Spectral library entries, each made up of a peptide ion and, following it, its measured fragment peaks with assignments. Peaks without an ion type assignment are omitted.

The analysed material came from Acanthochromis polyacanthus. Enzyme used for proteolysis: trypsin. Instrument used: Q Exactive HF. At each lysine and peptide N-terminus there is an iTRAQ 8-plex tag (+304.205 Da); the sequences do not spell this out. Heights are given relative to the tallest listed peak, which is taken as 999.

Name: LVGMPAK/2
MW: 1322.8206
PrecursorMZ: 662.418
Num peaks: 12
104.053 88 imm. M
305.210 668 tag ion
390.299 206 a1
418.295 999 b1
451.317 737 y1
517.362 357 b2
574.385 337 b3
619.410 587 y3
677.432 133 a4
705.426 351 b4
807.470 227 y5
906.535 252 y6
P(correct): 99%

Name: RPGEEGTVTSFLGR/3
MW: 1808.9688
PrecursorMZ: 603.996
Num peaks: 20
102.055 206 imm. E
112.087 263 imm. R-NH3
158.092 305 y1-NH3
175.119 999 y1
215.115 157 y2-NH3
231.159 169 b1++
232.140 177 y2
328.198 120 y3-NH3
345.224 123 y3
461.311 154 b1
492.294 141 y4
516.273 239 b7++
565.808 118 b8++
579.325 432 y5
650.842 199 b10-H2O++
680.373 752 y6
779.440 259 y7
937.507 225 y9
1031.538 117 b7
1349.677 135 y13
P(correct): 99%

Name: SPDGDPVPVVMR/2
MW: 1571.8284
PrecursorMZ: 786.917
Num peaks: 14
112.087 53 imm. R-NH3
158.093 52 y1-NH3
175.119 406 y1
296.196 51 internal VPV
305.210 197 tag ion
392.242 444 b1
584.321 70 y5-NH3
601.347 109 y5
604.320 74 b3
776.371 150 b5
797.470 999 y7
969.521 161 y9
1181.598 235 y11
1267.682 69 b10
P(correct): 99%